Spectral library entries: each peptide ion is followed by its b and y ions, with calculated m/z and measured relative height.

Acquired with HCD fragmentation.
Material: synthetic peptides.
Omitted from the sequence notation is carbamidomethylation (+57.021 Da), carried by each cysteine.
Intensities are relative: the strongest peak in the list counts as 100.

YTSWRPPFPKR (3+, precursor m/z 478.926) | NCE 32
175.1190 21 y1
200.6370 1 y3(2+)
265.1183 6 b2
303.2139 1 y2
371.2239 4 y6(2+)
400.2667 8 y3
449.2745 4 y7(2+)
542.3141 12 y8(2+)
585.8302 100 y9(2+)
636.3540 70 y10(2+)
644.3879 3 y5
694.3307 1 b5
741.4406 20 y6

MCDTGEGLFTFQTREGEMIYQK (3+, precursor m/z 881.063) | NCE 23
147.1128 4 y1
292.0784 29 b2
407.1053 9 b3
438.2347 5 y3
508.1530 7 b4
691.8403 6 y11(2+)
694.2171 9 b6
815.8983 19 y13(2+)
889.4326 31 y14(2+)
945.9745 8 y15(2+)
974.4853 46 y16(2+)
1039.0066 17 y17(2+)
1067.5173 38 y18(2+)
1118.0411 36 y19(2+)
1175.5547 100 y20(2+)
1255.5699 18 y21(2+)

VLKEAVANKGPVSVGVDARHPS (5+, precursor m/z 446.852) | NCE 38
106.0499 6 y1
203.1026 100 y2
213.1598 9 b2
271.1708 2 b5(2+)
284.1535 23 y5(2+)
340.1616 7 y3
341.2547 3 b3
341.6670 3 y6(2+)
342.1772 2 y10(3+)
391.2012 5 y7(2+)
419.7119 15 y8(2+)
469.2462 7 y9(2+)
469.2564 7 y14(3+)
496.2627 7 y4
505.8033 3 b10(2+)
512.7621 10 y10(2+)
541.3344 21 b5
562.2964 2 y11(2+)
567.2997 49 y5
610.8228 2 y12(2+)
639.3335 6 y13(2+)
640.4028 5 b6
682.3267 36 y6
703.3810 5 y14(2+)
711.4399 2 b7
725.4248 2 b15(2+)
781.3951 7 y7
795.9210 2 y16(2+)
838.4166 51 y8
937.4850 11 y9
1024.5171 17 y10
1123.5854 3 y11
1220.6382 2 y12
1277.6597 4 y13

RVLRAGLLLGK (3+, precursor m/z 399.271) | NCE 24
147.1128 23 y1
159.1128 1 y3(2+)
204.1343 27 y2
256.1768 1 b2
263.1846 4 b4(2+)
298.7032 1 b5(2+)
317.2183 6 y3
327.2139 1 b6(2+)
336.2262 1 y7(2+)
369.2609 1 b3
383.7560 8 b7(2+)
430.3024 3 y4
440.2980 44 b8(2+)
470.8188 1 y9(2+)
496.8400 68 b9(2+)
520.3530 2 y10(2+)
525.3508 100 b10(2+)
525.3620 100 b4
543.3865 1 y5
600.4079 1 y6
671.4450 1 y7
879.5887 1 b8

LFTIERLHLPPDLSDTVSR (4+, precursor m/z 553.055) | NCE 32
175.1190 25 y1
231.6372 6 y4(2+)
261.1598 23 b2
262.1510 53 y2
332.6667 2 y6(2+)
361.2194 58 y3
462.2671 87 y4
478.2697 7 b12(3+)
495.2485 2 y9(2+)
505.7927 18 b8(2+)
543.7749 21 y10(2+)
562.3348 21 b9(2+)
577.2940 96 y5
610.8611 10 b10(2+)
650.3532 6 y17(3+)
664.3260 60 y6
699.3760 9 y18(3+)
716.9010 100 b12(2+)
760.4352 9 b6
773.4431 24 b13(2+)
777.4101 7 y7
873.5193 3 b7
874.4725 12 b15(2+)
989.4898 3 y9
1010.5782 27 b8
1123.6622 77 b9

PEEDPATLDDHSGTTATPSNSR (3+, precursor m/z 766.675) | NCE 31
175.1190 5 y1
227.1026 80 b2
262.1510 3 y2
280.6430 2 y5(2+)
331.1668 2 y6(2+)
356.1452 33 b3
376.1939 2 y3
463.2259 3 y4
471.1722 85 b4
560.2787 59 y5
568.2249 4 b5
608.2892 13 y12(2+)
610.7570 7 b11(2+)
639.2620 5 b6
654.2729 5 b12(2+)
661.3264 23 y6
665.8027 10 y13(2+)
682.7837 1 b13(2+)
723.3162 9 y14(2+)
732.3635 22 y7
740.3098 6 b7
779.8582 10 y15(2+)
783.8314 1 b15(2+)
819.3499 3 b16(2+)
830.3821 17 y16(2+)
833.4112 20 y8
853.3938 2 b8
865.9006 10 y17(2+)
869.8738 1 b17(2+)
914.4270 100 y18(2+)
934.4589 10 y9
968.4207 4 b9
971.9405 14 y19(2+)
991.4803 31 y10
1018.9376 2 b20(2+)
1036.4618 21 y20(2+)
1078.5123 33 y11
1083.4476 9 b10
1100.9830 12 y21(2+)
1215.5713 10 y12
1330.5981 5 y13
1445.6251 7 y14
1558.7092 3 y15
1659.7568 1 y16

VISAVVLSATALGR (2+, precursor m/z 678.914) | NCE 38
175.1190 18 y1
213.1598 43 b2
232.1404 10 y2
300.1918 21 b3
345.2245 8 y3
371.2289 28 b4
416.2616 13 y4
470.2973 21 b5
517.3093 16 y5
529.3218 1 y11(2+)
569.3657 4 b6
588.3464 27 y6
629.3799 1 y13(2+)
675.3784 79 y7
788.4625 87 y8
887.5309 100 y9
986.5993 35 y10
1057.6365 15 y11
1144.6685 73 y12
1257.7526 2 y13